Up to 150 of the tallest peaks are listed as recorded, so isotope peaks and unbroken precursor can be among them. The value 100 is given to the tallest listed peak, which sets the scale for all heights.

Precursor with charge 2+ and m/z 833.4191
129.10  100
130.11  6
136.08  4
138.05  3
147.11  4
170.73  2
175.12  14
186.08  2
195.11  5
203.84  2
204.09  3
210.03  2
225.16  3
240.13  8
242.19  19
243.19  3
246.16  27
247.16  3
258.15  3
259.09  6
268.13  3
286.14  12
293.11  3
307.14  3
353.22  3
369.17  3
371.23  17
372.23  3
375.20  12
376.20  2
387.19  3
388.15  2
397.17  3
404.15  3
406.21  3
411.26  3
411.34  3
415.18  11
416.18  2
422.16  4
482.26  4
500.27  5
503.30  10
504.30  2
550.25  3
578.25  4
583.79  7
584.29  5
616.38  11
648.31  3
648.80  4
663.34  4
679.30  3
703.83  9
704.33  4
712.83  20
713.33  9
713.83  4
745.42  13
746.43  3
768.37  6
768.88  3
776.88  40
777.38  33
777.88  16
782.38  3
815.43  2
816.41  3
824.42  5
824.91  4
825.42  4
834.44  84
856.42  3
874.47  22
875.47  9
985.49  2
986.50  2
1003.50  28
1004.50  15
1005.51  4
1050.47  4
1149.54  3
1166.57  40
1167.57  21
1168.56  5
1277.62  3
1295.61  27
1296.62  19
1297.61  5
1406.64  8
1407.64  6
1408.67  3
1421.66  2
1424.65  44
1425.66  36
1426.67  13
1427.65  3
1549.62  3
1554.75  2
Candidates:
1. VK[+14.0157]EEYEEELKEAR (confidence 65%)
Precursor neutral mass: 1664.824 Da
Peak annotations:
  136.08 imm. Y
  175.12 y1
  225.16 b2-NH3
  240.13 int(KE-H2O)
  242.19 b2
  243.19 b2 isotope
  246.16 y2
  247.16 y2 isotope
  258.15 int(KE)
  259.09 int(EE)
  293.11 int(EY)
  353.22 b3-H2O
  371.23 b3
  372.23 b3 isotope
  375.20 y3
  376.20 y3 isotope
  404.15 int(EEY-H2O)
  422.16 int(EEY)
  482.26 b4-H2O
  500.27 b4
  503.30 y4
  504.30 y4 isotope
  583.79 y9++
  584.29 y9++ isotope
  616.38 y5
  648.31 y10++
  648.80 y10++ isotope
  663.34 b5
  703.83 y11-H2O++
  704.33 y11-H2O++ isotope
  712.83 y11++
  713.33 y11++ isotope
  713.83 y11++ 2nd isotope
  745.42 y6
  824.42 precursor-H2O++
  874.47 y7
  875.47 y7 isotope
  985.49 y8-H2O
  986.50 y8-H2O isotope
  1003.50 y8
  1004.50 y8 isotope
  1005.51 y8 2nd isotope
  1050.47 b8
  1149.54 y9-NH3
  1166.57 y9
  1167.57 y9 isotope
  1168.56 y9 2nd isotope
  1295.61 y10
  1296.62 y10 isotope
  1406.64 y11-H2O
  1407.64 y11-H2O isotope
  1424.65 y11
  1425.66 y11 isotope
  1426.67 y11 2nd isotope

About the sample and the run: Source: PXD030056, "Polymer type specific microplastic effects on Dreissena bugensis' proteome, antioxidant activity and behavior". Organism(s): Dreissena rostriformis bugensis. Experimental condition: material: digestive gland. The protease here was trypsin. Measurements were performed with Q Exactive HF-X as the instrument.